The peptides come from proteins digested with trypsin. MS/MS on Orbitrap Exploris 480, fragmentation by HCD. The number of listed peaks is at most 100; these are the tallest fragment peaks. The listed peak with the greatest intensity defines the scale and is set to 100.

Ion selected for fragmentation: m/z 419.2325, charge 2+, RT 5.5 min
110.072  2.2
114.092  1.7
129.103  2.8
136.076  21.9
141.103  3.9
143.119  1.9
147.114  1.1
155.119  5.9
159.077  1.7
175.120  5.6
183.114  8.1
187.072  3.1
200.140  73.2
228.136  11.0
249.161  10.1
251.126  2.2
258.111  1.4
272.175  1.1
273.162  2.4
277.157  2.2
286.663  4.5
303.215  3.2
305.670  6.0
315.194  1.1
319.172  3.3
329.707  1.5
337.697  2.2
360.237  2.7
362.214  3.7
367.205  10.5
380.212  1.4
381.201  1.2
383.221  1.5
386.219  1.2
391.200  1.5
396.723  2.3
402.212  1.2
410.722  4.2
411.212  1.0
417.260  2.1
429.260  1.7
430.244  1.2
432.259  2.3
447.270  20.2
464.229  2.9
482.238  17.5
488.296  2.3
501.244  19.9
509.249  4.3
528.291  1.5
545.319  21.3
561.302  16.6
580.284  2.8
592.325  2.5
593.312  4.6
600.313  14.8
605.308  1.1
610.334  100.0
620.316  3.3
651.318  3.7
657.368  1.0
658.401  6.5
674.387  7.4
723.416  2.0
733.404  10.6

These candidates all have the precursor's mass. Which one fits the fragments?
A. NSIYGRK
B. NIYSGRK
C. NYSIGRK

Answer: B (NIYSGRK). b and y ions that find a matching peak: 5 for A, 10 for B and 5 for C.

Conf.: 0.99
Peak labels: 147.114 y1 +K; 303.215 y2 +R; 360.237 y3 +G; 447.270 y4 +S; 610.334 y5 +Y; 305.670 y5 2+; 723.416 y6 +I; 362.214 y6 2+; 228.136 b2 +NI; 391.200 b3 +Y; 129.103 y1-H2O; 429.260 y4-H2O; 430.244 y4-NH3; 592.325 y5-H2O; 593.312 y5-NH3; 200.140 a2; 410.722 p-NH3 2+; 249.161 int IY-CO; 277.157 int IY; 464.229 int YSGR; 136.076 Y immonium